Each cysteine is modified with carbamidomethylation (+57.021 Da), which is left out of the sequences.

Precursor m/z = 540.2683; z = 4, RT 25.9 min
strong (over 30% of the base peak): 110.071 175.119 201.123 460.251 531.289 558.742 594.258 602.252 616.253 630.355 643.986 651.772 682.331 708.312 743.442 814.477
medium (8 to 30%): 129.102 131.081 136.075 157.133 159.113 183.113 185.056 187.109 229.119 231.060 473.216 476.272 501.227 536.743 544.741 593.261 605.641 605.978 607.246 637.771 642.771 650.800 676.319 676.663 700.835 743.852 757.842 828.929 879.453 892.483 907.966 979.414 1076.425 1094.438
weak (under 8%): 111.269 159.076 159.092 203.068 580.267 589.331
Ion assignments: 175.119 -> y1 +R; 460.251 -> y4 +GID; 531.289 -> y5 +A; 630.355 -> y6 +V; 743.442 -> y7 +L; 814.477 -> y8 +A; 476.272 -> y9++ +H; 828.929 -> y15++; 879.453 -> y16++ +T; 907.966 -> y17++ +G; 605.641 -> y17+++; 643.986 -> y18+++ +D; 682.331 -> y19+++ +D; 229.119 -> b2 +ID; 708.312 -> b13++; 201.123 -> a2; 131.081 -> internal GT-CO; 159.076 -> internal GT; 185.056 -> internal SD-H2O; 203.068 -> internal SD; 231.060 -> internal DD; 110.071 -> immonium H; 136.075 -> immonium Y; 605.978 -> y17+++ isotope
Ranked matches:
  IDDGTSDRPYSHALVAGIDR | 0.99
Species: Homo sapiens

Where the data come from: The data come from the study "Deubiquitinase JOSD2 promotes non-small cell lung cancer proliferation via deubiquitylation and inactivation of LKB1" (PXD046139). The sample analysed here came from Homo sapiens. Experimental condition: material: cell lysate affinity pull-down. The protease used was trypsin. Precursors were fragmented using HCD; instrument: Q Exactive Plus.